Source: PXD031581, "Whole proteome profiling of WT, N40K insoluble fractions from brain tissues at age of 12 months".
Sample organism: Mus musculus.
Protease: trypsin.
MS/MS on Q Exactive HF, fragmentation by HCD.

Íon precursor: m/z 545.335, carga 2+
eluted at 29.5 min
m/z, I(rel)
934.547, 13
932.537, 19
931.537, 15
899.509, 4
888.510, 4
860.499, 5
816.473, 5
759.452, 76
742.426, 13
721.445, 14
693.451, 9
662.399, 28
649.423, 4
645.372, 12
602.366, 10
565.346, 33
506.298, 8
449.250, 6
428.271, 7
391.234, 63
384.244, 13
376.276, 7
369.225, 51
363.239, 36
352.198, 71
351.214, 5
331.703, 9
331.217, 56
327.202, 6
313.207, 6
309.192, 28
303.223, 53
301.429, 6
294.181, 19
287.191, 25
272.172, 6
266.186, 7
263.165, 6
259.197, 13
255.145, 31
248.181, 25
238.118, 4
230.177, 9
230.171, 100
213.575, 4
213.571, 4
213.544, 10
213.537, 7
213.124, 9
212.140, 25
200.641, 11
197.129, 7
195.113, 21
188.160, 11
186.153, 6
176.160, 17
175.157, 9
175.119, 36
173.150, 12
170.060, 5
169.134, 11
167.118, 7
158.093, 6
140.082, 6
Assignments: {"y1-NH3": 158.093, "internal PP-CO": 167.118, "internal PV-CO": 169.134, "y1": 175.119, "internal PP": 195.113, "internal PV": 197.129, "cleaved tag": 230.171, "y2-NH3": 255.145, "y2": 272.172, "internal PPV": 294.181, "a1": 303.223, "b1": 331.217, "y6++": 331.703, "y3-H2O": 351.214, "y3-NH3": 352.198, "y3": 369.225, "internal PPPV": 391.234, "b2": 428.271, "y5": 565.346, "y6-NH3": 645.372, "y6": 662.399, "a5": 693.451, "b5": 721.445, "y7-NH3": 742.426, "y7": 759.452}
Best hit: [+229.1629]-TPPPVPPR
Match confidence: near certain, 99%
PTMs: a TMT 6/10/11-plex tag on the N-terminus | Calculated monoisotopic mass: 1088.6545 Da | Cleavages seen: 6 of 7 | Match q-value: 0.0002 | Residues the ladder does not order: P4-V5